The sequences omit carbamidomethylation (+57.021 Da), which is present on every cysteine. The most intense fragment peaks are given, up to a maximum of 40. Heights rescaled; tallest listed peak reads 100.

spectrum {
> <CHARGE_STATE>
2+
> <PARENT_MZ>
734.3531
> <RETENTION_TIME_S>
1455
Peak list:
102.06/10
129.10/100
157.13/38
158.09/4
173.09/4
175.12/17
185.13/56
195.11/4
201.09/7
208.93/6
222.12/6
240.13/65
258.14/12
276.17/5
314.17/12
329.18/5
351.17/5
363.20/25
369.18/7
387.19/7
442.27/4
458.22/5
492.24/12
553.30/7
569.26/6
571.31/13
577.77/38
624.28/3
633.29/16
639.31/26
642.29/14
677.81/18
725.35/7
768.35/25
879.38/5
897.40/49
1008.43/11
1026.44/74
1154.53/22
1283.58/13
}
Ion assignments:
175.12: y1
276.17: y2
363.20: y3
492.24: y4
639.31: y5
768.35: y6
897.40: y7
1026.44: y8
1154.53: y9
577.77: y9++
1283.58: y10
642.29: y10++
677.81: y11++
185.13: b2
314.17: b3
442.27: b4
571.31: b5
158.09: y1-NH3
879.38: y7-H2O
1008.43: y8-H2O
569.26: y9-NH3++
633.29: y10-H2O++
553.30: b5-H2O
157.13: a2
725.35: prec-H2O++
173.09: internal AE-CO
201.09: internal AE
240.13: internal EK-H2O
258.14: internal EK
329.18: internal AEK
369.18: internal EKE-H2O
387.19: internal EKE
458.22: internal AEKE
102.06: imm E
Sequences that fit:
- LAEKEEEFESTR | low
- IAEKEEEFESTR | low
Neutral mass: 1466.692 Da

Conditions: Taxonomy: Macrostomum lignano. Sample conditions: strain: DV1. Digestion enzyme: trypsin. The instrument was Q Exactive, and the fragmentation method was HCD.